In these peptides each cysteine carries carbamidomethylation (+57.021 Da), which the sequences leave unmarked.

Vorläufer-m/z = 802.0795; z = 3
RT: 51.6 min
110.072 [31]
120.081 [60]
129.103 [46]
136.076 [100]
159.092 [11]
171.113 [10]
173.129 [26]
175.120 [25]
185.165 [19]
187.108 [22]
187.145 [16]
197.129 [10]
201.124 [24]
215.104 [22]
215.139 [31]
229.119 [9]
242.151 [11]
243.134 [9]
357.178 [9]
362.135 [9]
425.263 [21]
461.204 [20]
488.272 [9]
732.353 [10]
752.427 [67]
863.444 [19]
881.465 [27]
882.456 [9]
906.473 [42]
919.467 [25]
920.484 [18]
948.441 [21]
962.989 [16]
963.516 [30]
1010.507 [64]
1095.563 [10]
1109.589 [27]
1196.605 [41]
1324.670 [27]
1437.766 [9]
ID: VDYTLSSSLLQSVEEPMVHLR isolated at M+1 (prob. 90%)
Chemical formula: C105H171N27O35S
Monoisotopic mass: 2402.2152 Da
Backbone bonds with an ion: 11 of 20
Order taken from the database: V1-D2, Y3-L5, S6-L9, P16-V18, H19-L20
Peak annotations:
110.072 [31] Imm-H
120.081 [60] ?
129.103 [46] ?
136.076 [100] Imm-Y
159.092 [11] ?
171.113 [10] ?
173.129 [26] internal-LS-CO
175.120 [25] y1
185.165 [19] ?
187.108 [22] a2
187.145 [16] internal-TL-CO
197.129 [10] internal-TL-H2O
201.124 [24] internal-LS
215.104 [22] b2
215.139 [31] internal-TL
229.119 [9] internal-VE
242.151 [11] internal-LQ
243.134 [9] ?
357.178 [9] ?
362.135 [9] ?
425.263 [21] y3
461.204 [20] b4-H2O
488.272 [9] ?
732.353 [10] ?
752.427 [67] y6
863.444 [19] ?
881.465 [27] y7
882.456 [9] ?
906.473 [42] y16²⁺
919.467 [25] ?
920.484 [18] ?
948.441 [21] ?
962.989 [16] ?
963.516 [30] ?
1010.507 [64] y8
1095.563 [10] ?
1109.589 [27] y9
1196.605 [41] y10
1324.670 [27] y11
1437.766 [9] y12

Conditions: The biological material was derived from Homo sapiens. Enzyme used for proteolysis: trypsin. The fragmentation method was HCD.